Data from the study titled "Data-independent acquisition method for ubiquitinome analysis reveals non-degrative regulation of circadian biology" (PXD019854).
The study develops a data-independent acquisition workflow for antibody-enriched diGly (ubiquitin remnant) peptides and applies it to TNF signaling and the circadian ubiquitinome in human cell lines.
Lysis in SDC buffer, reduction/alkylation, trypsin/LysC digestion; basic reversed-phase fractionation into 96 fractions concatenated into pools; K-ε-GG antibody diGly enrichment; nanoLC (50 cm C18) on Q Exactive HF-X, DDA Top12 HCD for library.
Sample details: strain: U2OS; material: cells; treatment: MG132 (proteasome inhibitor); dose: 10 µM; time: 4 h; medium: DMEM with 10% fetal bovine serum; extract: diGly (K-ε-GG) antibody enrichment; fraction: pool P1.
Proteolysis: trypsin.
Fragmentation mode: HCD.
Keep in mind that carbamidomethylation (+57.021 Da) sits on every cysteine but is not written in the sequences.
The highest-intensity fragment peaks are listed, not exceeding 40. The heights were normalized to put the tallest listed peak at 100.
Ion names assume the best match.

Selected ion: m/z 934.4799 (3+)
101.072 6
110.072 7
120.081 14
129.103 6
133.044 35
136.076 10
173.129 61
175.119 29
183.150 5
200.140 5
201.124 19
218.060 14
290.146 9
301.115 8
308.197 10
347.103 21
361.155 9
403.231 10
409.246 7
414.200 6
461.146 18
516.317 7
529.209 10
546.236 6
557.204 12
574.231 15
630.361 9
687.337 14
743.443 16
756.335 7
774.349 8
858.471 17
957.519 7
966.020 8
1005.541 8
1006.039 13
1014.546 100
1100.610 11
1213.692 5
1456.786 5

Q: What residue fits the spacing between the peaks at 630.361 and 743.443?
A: Gap of 113.082 observed, consistent with residue mass 113.084 for leucine or isoleucine (L/I).

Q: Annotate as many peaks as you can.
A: 175.119 (y1) | 290.146 (y2) | 403.231 (y3) | 516.317 (y4) | 630.361 (y5) | 743.443 (y6) | 858.471 (y7) | 1100.610 (y8) | 1213.692 (y9) | 1456.786 (y11) | 966.020 (y15++) | 1014.546 (y16++) | 201.124 (b2) | 361.155 (b3) | 774.349 (b7) | 1005.541 (y16-H2O++) | 1006.039 (y16-NH3++) | 529.209 (b5-H2O) | 756.335 (b7-H2O) | 173.129 (a2) | 218.060 (internal CG) | 301.115 (internal GEN) | 308.197 (internal LPP) | 347.103 (internal CGE) | 409.246 (internal PPLT) | 414.200 (internal GENL) | 461.146 (internal CGEN) | 687.337 (internal PPLTYD) | 101.072 (Imm-Q) | 133.044 (Imm-C(cam)) | 136.076 (Imm-Y)

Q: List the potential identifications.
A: TVCGENLPPLTYDQLK(+114.04)DLNLLDR, probability 99%

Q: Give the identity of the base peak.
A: Peak at m/z 1014.546, assigned y16++: the last 16 residues (PPLTYDQLKDLNLLDR), charge 2+.

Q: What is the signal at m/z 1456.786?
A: Peak m/z 1456.786 -> y11: the last 11 residues (DQLKDLNLLDR), charge 1+.

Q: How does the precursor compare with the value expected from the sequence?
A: The error is +4.0 ppm, given a calculated m/z of 934.4761.